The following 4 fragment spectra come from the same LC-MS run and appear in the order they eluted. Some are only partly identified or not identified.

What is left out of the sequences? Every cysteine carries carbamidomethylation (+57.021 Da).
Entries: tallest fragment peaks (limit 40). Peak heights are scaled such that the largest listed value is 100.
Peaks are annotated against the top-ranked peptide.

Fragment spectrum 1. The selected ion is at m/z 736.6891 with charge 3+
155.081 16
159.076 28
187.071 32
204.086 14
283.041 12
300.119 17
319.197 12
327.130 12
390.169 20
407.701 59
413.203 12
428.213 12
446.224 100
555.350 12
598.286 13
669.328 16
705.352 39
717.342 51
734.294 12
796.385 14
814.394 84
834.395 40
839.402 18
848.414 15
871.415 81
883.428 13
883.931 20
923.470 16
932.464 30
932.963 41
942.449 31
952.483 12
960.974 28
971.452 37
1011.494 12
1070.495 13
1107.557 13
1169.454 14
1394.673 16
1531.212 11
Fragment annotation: 155.08 = internal-GP; 159.08 = a2; 187.07 = b2; 300.12 = internal-P(ox)GE; 327.13 = b4-H2O; 407.70 = y8(2+); 413.20 = internal-P(ox)GEL; 428.21 = y4-H2O; 446.22 = y4; 598.29 = b13(2+); 669.33 = b15(2+); 717.34 = y7; 796.39 = y8-H2O; 814.39 = y8; 839.40 = b9; 848.41 = y18(2+); 871.42 = y9; 883.93 = y19(2+); 923.47 = y20-H2O(2+); 932.46 = y20(2+); 932.96 = y20(2+) iso1; 942.45 = y10; 960.97 = y21(2+); 1011.49 = y22(2+); 1070.50 = y12; 1394.67 = b16
Peptide matches:
1) GETGPAGRP(ox)GELGAAGPP(ox)GTP(ox)GEK, probability 70%

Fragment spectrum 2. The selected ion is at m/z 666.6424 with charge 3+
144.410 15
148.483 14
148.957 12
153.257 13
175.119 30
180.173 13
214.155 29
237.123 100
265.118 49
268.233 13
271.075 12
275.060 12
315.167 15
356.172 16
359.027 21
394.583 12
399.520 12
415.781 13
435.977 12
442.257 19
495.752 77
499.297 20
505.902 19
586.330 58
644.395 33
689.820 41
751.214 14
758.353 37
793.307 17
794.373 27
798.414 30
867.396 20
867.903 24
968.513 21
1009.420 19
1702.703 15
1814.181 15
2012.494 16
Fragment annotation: 175.12 = y1; 237.12 = a2; 265.12 = b2; 356.17 = internal-FAH; 499.30 = y4; 586.33 = y5; 689.82 = y12(2+); 758.35 = y13(2+); 798.41 = y7; 867.40 = y15(2+); 867.90 = y15(2+) iso1; 968.51 = y9
Peptide matches:
1) TYFAHWSDLGPDSPQVR + a sodium ion in place of a proton (+21.982 Da) (site open), probability 90%

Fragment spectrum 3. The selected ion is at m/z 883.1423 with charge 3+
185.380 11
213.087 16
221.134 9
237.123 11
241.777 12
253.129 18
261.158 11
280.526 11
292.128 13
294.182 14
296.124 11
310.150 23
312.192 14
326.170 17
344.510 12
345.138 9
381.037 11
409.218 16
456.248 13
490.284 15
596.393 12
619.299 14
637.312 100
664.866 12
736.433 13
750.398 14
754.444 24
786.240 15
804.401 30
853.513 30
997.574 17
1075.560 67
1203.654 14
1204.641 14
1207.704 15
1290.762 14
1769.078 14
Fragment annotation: 213.09 = internal-PD; 253.13 = y2; 294.18 = internal-PIT-H2O; 310.15 = y3; 312.19 = internal-PIT; 326.17 = internal-PDL; 409.22 = y4; 456.25 = internal-DIIN; 490.28 = b10-H2O(2+); 637.31 = y6; 736.43 = b7-H2O; 750.40 = y7; 754.44 = b7; 853.51 = b8; 997.57 = b10; 1075.56 = y10; 1207.70 = b12
Peptide matches:
1) KADIINVVSGPITYTPDLLPMVGPH, probability 90%

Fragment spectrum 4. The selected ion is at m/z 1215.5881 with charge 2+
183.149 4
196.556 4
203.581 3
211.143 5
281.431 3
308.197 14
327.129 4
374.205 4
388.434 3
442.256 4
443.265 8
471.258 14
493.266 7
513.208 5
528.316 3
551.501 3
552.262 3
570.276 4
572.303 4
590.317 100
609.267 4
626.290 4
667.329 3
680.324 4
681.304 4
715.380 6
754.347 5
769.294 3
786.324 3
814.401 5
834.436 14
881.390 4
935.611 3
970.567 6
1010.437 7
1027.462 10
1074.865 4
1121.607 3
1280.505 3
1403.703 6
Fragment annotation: 183.15 = internal-LP-CO; 211.14 = internal-LP; 308.20 = internal-PPL; 327.13 = internal-PDN; 374.21 = internal-PLY; 471.26 = internal-PPLY; 493.27 = y4; 513.21 = internal-PDNW; 570.28 = internal-PTEEL; 572.30 = y5-H2O; 590.32 = y5; 626.29 = internal-PDNWL; 667.33 = internal-PTEELP; 715.38 = internal-PFPPLY; 754.35 = internal-PDNWLQ; 769.29 = b6-NH3; 786.32 = b6; 834.44 = y7; 881.39 = b7-H2O; 1010.44 = b8-NH3; 1027.46 = b8; 1403.70 = y12
Peptide matches:
1) WSPDNWLQPTEELPFPPLYT, probability 90%

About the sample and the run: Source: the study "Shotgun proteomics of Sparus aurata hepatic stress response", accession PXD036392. The sample under study is from Sparus aurata. Recorded for this sample: material: liver; trial: overcrowding; time: 54 days. The protein sample was treated with trypsin for digestion. Mass spectrometer: Q Exactive.